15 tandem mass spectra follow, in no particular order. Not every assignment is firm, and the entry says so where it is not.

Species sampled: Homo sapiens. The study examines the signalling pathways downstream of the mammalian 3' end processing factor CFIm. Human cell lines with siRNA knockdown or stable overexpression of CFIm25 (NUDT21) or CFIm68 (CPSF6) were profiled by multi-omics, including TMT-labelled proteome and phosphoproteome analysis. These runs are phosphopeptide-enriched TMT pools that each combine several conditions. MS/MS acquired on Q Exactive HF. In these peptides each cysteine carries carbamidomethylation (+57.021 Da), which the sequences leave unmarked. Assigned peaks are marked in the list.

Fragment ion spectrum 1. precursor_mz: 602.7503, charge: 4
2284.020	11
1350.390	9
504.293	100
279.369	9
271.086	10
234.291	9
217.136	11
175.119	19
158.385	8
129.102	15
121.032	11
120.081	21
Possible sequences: unknown

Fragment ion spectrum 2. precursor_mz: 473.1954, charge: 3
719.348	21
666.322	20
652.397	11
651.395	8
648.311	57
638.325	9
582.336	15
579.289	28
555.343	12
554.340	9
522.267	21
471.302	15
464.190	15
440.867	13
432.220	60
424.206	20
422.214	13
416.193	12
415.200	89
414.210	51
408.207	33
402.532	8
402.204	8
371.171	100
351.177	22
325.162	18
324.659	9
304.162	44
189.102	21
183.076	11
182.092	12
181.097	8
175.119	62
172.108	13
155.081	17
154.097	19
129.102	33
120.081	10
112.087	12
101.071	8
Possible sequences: none found

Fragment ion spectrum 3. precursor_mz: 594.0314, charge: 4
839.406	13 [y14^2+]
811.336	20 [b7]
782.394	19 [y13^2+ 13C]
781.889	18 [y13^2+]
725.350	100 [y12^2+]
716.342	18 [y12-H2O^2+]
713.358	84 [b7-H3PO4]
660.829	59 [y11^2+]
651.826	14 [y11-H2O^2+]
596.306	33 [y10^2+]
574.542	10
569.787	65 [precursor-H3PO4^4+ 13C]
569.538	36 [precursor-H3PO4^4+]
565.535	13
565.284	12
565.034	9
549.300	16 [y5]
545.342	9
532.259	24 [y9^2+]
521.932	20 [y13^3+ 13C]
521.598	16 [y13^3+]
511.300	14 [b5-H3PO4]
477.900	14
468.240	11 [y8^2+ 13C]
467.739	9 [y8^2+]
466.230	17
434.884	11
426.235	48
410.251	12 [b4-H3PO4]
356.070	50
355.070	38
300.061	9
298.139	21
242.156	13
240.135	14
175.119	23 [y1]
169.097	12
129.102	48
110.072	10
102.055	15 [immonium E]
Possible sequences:
- RLAS[+79.9663]TSDIEEKENRDSSSLR [favoured]
- RLAST[+79.9663]SDIEEKENRDSSSLR [outside chance]
- RLASTS[+79.9663]DIEEKENRDSSSLR [outside chance]

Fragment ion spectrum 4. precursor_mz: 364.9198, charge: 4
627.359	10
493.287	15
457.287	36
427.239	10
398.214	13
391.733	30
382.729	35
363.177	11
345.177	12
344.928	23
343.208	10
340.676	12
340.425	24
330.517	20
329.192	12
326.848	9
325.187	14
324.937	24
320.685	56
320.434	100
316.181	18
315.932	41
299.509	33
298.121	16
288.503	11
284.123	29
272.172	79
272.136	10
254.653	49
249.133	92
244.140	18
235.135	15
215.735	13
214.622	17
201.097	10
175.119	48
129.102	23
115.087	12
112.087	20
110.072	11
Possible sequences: none found

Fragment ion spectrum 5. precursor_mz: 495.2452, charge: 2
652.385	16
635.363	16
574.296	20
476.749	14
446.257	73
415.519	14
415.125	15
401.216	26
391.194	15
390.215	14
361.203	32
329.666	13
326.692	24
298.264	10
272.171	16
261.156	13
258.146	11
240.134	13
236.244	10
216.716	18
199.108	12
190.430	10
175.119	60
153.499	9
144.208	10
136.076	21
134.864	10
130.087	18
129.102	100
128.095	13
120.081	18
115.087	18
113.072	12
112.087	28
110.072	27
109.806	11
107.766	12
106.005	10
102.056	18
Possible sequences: unidentified

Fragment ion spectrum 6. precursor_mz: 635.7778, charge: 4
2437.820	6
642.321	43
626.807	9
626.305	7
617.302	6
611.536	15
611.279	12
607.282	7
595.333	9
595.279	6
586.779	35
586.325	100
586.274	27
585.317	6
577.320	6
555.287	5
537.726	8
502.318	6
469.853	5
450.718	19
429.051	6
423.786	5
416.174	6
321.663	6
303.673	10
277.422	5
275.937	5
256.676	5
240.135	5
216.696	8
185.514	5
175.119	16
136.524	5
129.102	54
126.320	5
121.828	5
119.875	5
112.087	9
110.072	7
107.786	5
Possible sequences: unassigned

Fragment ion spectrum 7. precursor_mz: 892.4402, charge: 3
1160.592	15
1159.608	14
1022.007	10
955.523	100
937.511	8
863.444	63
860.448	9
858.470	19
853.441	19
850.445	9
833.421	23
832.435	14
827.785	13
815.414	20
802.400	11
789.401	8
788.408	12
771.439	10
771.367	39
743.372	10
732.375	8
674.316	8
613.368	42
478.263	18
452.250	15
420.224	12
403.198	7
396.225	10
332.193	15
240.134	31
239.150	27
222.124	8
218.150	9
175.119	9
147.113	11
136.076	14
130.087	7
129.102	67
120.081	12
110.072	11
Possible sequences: no reliable match

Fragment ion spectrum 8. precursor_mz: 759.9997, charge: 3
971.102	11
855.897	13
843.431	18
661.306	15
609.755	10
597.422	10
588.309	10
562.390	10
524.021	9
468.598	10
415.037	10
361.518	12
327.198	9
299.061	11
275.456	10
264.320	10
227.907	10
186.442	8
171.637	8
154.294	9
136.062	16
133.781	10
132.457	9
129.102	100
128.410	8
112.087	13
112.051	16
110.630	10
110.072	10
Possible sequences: unknown

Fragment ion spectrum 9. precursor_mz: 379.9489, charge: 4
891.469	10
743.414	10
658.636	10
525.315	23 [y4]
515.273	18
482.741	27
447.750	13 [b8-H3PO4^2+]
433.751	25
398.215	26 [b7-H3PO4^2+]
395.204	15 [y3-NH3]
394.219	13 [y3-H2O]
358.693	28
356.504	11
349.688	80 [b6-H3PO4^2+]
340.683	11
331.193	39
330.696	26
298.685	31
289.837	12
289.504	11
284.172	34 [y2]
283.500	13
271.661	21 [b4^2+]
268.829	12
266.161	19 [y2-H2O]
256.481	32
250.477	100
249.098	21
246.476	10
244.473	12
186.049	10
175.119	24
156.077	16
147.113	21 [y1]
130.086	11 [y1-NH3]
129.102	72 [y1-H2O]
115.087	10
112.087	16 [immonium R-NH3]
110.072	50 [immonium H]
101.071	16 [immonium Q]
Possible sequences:
- RQTRSS[+79.9663]PVLQHK [favoured]
- RQTRS[+79.9663]SPVLQHK [outside chance]

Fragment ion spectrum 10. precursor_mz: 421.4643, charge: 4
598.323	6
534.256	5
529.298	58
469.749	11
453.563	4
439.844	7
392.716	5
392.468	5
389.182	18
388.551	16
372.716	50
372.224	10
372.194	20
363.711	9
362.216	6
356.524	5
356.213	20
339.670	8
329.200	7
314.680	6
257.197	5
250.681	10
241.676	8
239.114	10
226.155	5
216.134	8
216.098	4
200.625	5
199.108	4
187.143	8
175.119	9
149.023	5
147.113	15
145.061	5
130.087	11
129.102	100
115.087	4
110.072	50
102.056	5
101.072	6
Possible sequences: no reliable match

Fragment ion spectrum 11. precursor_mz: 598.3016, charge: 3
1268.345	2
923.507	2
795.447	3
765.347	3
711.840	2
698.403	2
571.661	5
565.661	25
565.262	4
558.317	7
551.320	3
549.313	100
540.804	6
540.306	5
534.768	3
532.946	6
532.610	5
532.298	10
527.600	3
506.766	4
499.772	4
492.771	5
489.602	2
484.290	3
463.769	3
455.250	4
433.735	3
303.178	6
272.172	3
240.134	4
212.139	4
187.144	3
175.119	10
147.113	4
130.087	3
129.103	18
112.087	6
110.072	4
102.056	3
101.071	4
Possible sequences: no confident match

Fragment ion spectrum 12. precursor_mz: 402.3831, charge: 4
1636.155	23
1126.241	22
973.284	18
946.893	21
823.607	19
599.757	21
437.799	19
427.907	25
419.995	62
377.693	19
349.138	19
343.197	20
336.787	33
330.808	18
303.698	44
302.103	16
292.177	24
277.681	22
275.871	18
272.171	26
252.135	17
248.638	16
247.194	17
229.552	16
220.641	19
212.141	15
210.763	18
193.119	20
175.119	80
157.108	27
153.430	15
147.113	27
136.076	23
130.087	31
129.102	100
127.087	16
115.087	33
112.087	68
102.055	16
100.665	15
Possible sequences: no peptide assigned

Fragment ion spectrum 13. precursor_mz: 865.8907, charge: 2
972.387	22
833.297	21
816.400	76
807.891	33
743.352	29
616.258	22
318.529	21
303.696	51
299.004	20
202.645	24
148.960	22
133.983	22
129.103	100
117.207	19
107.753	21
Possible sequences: none found

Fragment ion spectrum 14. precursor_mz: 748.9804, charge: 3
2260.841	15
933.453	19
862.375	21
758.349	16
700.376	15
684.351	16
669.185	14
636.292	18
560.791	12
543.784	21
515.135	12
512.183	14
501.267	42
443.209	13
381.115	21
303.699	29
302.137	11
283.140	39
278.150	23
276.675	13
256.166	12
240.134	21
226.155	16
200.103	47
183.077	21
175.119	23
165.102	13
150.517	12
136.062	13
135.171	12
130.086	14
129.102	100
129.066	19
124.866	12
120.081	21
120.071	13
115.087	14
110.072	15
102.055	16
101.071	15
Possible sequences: no reliable match

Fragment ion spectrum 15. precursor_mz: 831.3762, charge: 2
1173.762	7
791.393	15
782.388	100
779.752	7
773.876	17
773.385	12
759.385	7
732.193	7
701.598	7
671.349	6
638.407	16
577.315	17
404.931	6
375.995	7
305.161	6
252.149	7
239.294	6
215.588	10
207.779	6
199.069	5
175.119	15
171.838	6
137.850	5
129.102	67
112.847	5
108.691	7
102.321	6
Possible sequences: unknown